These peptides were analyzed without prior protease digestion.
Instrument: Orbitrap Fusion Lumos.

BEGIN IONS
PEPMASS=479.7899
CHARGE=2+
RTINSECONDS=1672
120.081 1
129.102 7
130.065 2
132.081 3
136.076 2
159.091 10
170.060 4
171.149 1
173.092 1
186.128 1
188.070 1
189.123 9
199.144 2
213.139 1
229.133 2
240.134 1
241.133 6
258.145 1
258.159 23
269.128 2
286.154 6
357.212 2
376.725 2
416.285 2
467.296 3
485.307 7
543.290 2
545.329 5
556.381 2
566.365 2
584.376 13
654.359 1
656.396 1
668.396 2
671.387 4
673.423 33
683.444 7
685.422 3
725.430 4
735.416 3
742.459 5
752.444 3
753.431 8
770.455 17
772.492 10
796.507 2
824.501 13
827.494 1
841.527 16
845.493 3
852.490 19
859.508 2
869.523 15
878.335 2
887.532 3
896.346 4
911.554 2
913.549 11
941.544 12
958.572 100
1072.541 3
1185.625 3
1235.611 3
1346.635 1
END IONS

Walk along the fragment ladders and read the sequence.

The precursor at m/z 479.7899 with charge 2+ has a neutral mass of 957.565 Da.

y ions, from the C-terminus, starting at water plus a proton (19.018):
y2 189.123: +170.105 = a gap consistent with A + V, or G + L/I
y4 416.285: +227.162 = a gap consistent with K + V
y5 545.329: +129.044 = E
y6 673.423: +128.094 = K
y7 772.492: +99.069 = V
Spacing between the final y ion and MH+: 186.08 = W

From the N-terminus, the b series, with one proton (1.007) as its origin:
b2 286.154: +285.147 = a gap consistent with E + R, or V + W
b4 543.290: +257.136 = a gap consistent with A + W, or E + K, or R + T
b5 671.387: +128.097 = K
b6 770.455: +99.068 = V
b7 869.523: +99.068 = V
Last b ion to whole peptide (MH+, less water): 71.04 = A

WVKEKVVA matches; calculated mass 957.565 Da.

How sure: 0.99
Fragment matches: imm. W = 159.091 | y2 = 189.123 | a2 = 258.159 | b2 = 286.154 | internal VKE = 357.212 | b6-H2O++ = 376.725 | y4 = 416.285 | internal VKEK = 485.307 | b4 = 543.290 | y5 = 545.329 | b5-NH3 = 654.359 | y6-NH3 = 656.396 | b5 = 671.387 | y6 = 673.423 | a6 = 742.459 | b6-H2O = 752.444 | b6-NH3 = 753.431 | b6 = 770.455 | y7 = 772.492 | a7 = 841.527 | b7-NH3 = 852.490 | b7 = 869.523 | precursor = 958.572